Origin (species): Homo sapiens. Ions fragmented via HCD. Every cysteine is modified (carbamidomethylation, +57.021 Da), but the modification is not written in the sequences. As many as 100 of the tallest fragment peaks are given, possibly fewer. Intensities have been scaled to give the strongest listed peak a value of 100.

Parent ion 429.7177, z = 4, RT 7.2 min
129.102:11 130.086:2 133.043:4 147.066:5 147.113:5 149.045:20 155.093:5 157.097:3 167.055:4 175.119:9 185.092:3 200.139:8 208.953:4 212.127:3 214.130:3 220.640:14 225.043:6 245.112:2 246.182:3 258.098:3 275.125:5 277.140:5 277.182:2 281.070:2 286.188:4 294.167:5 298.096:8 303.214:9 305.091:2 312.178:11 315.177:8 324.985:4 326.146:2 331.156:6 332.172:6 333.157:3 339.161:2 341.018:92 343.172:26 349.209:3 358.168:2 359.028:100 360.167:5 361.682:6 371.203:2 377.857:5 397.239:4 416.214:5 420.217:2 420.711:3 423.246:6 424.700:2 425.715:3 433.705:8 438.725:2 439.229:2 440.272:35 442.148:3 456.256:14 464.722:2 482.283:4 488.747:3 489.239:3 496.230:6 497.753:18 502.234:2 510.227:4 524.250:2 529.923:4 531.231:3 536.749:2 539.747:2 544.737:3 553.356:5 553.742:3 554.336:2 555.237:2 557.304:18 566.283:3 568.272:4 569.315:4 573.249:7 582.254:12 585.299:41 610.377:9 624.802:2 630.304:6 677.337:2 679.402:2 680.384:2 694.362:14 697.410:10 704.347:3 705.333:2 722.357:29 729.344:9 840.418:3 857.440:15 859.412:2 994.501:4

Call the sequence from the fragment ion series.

The 4+ precursor ion, m/z 429.7177, has neutral mass 1714.842 Da.

Take water plus a proton (19.018) as the start and read the y series from the C-terminus:
y1 147.113: +128.095 = K
y2 303.214: +156.101 = R
y3 440.272: +137.058 = H
y4 553.356: +113.084 = L/I
y5 610.377: +57.021 = G
y6 697.410: +87.033 = S
y7 857.440: +160.030 = C(+57.02)
y8 994.501: +137.061 = H
Going from the last y ion to the whole peptide (MH+): 721.35 = an unassigned stretch

b series, N-terminal end first, starting from the mass of a proton (1.007):
b2 214.130: +213.123 = possibly G + R, or N + V
b3 343.172: +129.042 = E
b4 456.256: +113.084 = L/I
b5 585.299: +129.043 = E
b6 722.357: +137.058 = H
b7 859.412: +137.055 = H

From these steps alone: [213.123]ELEHHCSGLHRK. Each L may be isoleucine.

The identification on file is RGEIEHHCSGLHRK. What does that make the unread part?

213.123 Da is RG, whose residues add up to 213.123.
Peptide mass: 1714.843 Da (calculated).

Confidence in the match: very high, 99%
Identified fragments:
* 585.299 = b5
* 440.272 = y3
* 722.357 = b6
* 343.172 = b3
* 497.753 = y8²⁺
* 557.304 = a5
* 857.440 = y7
* 220.640 = y3²⁺
* 456.256 = b4
* 694.362 = a6
* 582.254 = b10²⁺
* 129.102 = y1-H2O
* 697.410 = y6
* 303.214 = y2
* 610.377 = y5
* 298.096 = int(HC)
* 315.177 = a3
* 573.249 = b10-H2O²⁺
* 423.246 = y3-NH3
* 332.172 = y8³⁺
* 361.682 = b6²⁺
* 377.857 = y9³⁺
* 294.167 = int(HR)
* 147.113 = y1
* 275.125 = int(HH)
* 553.356 = y4
* 133.043 = Imm-C(cam)
* 994.501 = y8
* 510.227 = b8²⁺
* 286.188 = y2-NH3
* 568.272 = b5-NH3
* 489.239 = y8-NH3²⁺
* 212.127 = y3-NH3²⁺
* 214.130 = b2
* 553.742 = b9²⁺
* 566.283 = y9²⁺
* 420.711 = y7-NH3²⁺
* 704.347 = b6-H2O
* 488.747 = y8-H2O²⁺
* 840.418 = y7-NH3
* 349.209 = y6²⁺
* 442.148 = int(HCSG)
* 544.737 = b9-H2O²⁺
* 130.086 = y1-NH3
* 439.229 = b4-NH3
* 859.412 = b7
* 679.402 = y6-H2O
* 305.091 = int(CSG)
* 277.182 = y4²⁺
* 680.384 = y6-NH3
* 420.217 = y7-H2O²⁺
* 705.333 = b6-NH3
* 326.146 = b3-NH3